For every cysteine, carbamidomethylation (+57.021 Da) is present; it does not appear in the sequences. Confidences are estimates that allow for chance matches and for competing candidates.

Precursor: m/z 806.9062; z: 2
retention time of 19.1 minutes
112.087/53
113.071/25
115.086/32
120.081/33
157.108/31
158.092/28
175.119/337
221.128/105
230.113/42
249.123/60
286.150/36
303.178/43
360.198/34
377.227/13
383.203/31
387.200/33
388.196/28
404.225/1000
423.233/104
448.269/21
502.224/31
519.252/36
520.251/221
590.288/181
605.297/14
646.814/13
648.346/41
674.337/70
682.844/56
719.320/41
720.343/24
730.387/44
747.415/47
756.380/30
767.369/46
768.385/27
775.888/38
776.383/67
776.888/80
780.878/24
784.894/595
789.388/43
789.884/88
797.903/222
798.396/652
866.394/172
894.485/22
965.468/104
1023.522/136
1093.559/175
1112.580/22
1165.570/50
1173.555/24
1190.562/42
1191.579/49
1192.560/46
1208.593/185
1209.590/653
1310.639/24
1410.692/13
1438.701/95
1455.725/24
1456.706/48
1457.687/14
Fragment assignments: {"404.23": "y3", "1209.59": "b10", "798.40": "prec-NH3^2", "175.12": "y1", "797.90": "prec-H2O^2", "520.25": "b4", "1208.59": "y10", "590.29": "y5", "1093.56": "y9", "866.39": "y7", "1023.52": "b8", "221.13": "a2", "965.47": "y8", "1438.70": "b12", "674.34": "y11-NH3^2", "249.12": "b2", "682.84": "y11^2", "112.09": "R-NH3 immonium", "1191.58": "b10-H2O", "747.42": "b6", "1192.56": "b10-NH3", "730.39": "b6-NH3", "303.18": "y2", "230.11": "internal TQ", "648.35": "b5", "286.15": "y2-NH3", "519.25": "y4", "387.20": "y3-NH3", "120.08": "F immonium", "502.22": "y4-NH3", "157.11": "y1-H2O", "756.38": "y12^2", "388.20": "b3-NH3", "158.09": "y1-NH3", "1310.64": "b11", "894.49": "b7", "605.30": "b10^2", "646.81": "b11-H2O^2", "1410.69": "a12", "377.23": "a3"}
Matches:
1. TFRDKVFEADTQR	almost certain, 99%
Calculated mass: 1611.8005 Da
Mass error: -1.7 ppm
Explained intensity: 77%
Bonds covered: 12 of 12
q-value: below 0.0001
Source protein: Soluble lytic murein transglycosylase SdpA (sdpA, A0A0H3C7P1)
Measured neutral mass: 1611.798 Da

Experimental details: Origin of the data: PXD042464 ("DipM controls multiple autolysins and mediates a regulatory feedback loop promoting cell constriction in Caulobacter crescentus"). Taxonomy: Caulobacter vibrioides. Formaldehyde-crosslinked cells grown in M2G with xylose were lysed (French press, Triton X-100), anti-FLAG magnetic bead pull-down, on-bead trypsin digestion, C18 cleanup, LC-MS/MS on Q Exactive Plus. Recorded for this sample: strain: NA1000 derivative; material: cells; extract: anti-FLAG co-immunoprecipitation after formaldehyde crosslinking. Proteins were proteolysed with trypsin. Precursors were fragmented using HCD; instrument: Q Exactive Plus.